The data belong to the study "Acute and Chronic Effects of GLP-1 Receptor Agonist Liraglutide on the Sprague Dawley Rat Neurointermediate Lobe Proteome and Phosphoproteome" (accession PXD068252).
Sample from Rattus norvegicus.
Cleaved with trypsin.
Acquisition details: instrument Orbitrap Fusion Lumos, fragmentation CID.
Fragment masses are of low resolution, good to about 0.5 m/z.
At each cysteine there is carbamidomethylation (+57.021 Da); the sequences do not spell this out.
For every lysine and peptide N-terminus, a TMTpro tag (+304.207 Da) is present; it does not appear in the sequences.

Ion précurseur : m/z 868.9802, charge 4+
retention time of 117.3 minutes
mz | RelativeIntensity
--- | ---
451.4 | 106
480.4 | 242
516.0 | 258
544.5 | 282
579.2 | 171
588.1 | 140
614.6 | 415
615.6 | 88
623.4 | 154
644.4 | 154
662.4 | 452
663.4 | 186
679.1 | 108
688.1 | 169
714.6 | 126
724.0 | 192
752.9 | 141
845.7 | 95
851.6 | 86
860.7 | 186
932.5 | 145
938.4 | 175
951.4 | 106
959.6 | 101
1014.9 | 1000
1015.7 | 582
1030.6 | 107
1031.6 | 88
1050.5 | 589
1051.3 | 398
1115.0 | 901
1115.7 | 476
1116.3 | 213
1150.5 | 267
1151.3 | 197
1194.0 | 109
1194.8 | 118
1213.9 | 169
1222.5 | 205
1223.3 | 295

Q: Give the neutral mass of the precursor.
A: Neutral mass: 3471.892 Da; formula: (m/z − 1.00728) × 4.

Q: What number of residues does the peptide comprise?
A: A total of 29 residues.

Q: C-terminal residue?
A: K (lysine).

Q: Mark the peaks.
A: 451.4: y1 +K, 623.4: y3 +GD, 1213.9: y8, 845.7: y12^2+, 1014.9: y15^2+ +PLQ, 1050.5: y16^2+ +A, 1115.0: y17^2+ +E, 1150.5: y18^2+ +A, 1194.0: y19^2+ +S, 1222.5: y20^2+ +G, 662.4: b5, 959.6: b8 +PEA, 1030.6: b9 +A, 714.6: b14-H2O^2+, 644.4: b5-H2O or y14^3+, 663.4: b5 M+1, 1031.6: b9 M+1

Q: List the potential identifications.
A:
1) AGASAPEAAGSAEAPLQYSLLLQHLVGDK: 99%

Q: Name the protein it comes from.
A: Mitochondrial import inner membrane translocase subunit Tim22 (Timm22, Q9JKW1), residues 6 to 34.

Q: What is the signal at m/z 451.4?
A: The ion y1 accounts for m/z 451.4: the last residue (K), charge 1+.

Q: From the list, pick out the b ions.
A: b5, b8 and b9.

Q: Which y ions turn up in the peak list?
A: y1, y3, y8, y12, y15, y16, y17, y18, y19 and y20.